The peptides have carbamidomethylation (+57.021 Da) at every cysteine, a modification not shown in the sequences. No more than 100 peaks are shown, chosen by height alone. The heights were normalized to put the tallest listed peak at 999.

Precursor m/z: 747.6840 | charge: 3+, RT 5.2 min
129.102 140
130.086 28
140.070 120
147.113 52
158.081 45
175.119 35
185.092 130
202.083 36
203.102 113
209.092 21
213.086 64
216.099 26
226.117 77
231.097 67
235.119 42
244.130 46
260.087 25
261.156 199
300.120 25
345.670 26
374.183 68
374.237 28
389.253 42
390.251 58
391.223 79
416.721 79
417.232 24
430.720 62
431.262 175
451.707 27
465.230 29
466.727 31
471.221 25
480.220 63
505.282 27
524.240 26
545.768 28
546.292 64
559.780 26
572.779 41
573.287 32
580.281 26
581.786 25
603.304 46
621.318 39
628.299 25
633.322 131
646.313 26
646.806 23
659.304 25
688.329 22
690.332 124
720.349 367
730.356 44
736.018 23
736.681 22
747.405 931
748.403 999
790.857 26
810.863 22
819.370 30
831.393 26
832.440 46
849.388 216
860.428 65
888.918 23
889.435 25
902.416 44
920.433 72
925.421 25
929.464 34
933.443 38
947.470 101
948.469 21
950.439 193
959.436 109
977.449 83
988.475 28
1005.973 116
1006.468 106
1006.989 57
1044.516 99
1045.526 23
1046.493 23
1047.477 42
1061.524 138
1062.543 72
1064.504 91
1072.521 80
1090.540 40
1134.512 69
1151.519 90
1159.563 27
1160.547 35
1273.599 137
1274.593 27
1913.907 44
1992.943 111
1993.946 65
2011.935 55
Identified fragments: 720.349 is y7; 849.388 is y8; 261.156 is y2; 950.439 is y9; 431.262 is y4; 129.102 is y1-18; 1273.599 is b12-18; 633.322 is y6; 185.092 is int PS; 690.332 is int PHRPSD; 1005.973 is y19^2; 203.102 is a2; 1992.943 is y19-18; 959.436 is b9-18; 1006.468 is y19^2 iso1; 1064.504 is y10; 1151.519 is y11; 977.449 is b9; 1072.521 is b10-18; 391.223 is int PHR; 920.433 is b8; 1134.512 is y11-17; 231.097 is b2; 1993.946 is y19-18 iso1; 546.292 is y5; 213.086 is b2-18; 480.220 is b9-18^2; 147.113 is y1; 603.304 is b5-18; 244.130 is y2-17; 1913.907 is y18; 902.416 is b8-18; 1047.477 is y10-17; 235.119 is int PH; 1090.540 is b10; 621.318 is b5; 202.083 is int SN; 1160.547 is b11-17; 466.727 is y9-18^2; 374.237 is y3; 545.768 is b10^2; 130.086 is y1-17; 451.707 is b8-18^2; 1159.563 is b11-18; 1274.593 is b12-18 iso1; 831.393 is y8-18; 216.099 is int NT; 646.313 is b12^2; 580.281 is b11-18^2; 524.240 is y10-17^2; 300.120 is int PSD; 260.087 is int SDG; 925.421 is b18-18^2; 888.918 is y17^2; 1046.493 is y10-18; 810.863 is y16^2; 688.329 is b13-17^2
Top candidate: ETPHRPSDGLSNTESSDGLNK
P(correct): 99%
Error: -0.2 ppm; Intensity explained: 52%; Bonds covered: 17 of 20; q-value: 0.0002

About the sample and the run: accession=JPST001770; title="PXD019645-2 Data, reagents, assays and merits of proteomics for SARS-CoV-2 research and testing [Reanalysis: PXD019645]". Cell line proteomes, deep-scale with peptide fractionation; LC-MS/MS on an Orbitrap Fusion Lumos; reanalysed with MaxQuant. Proteolysis: trypsin. The peptides were measured on Orbitrap Fusion Lumos.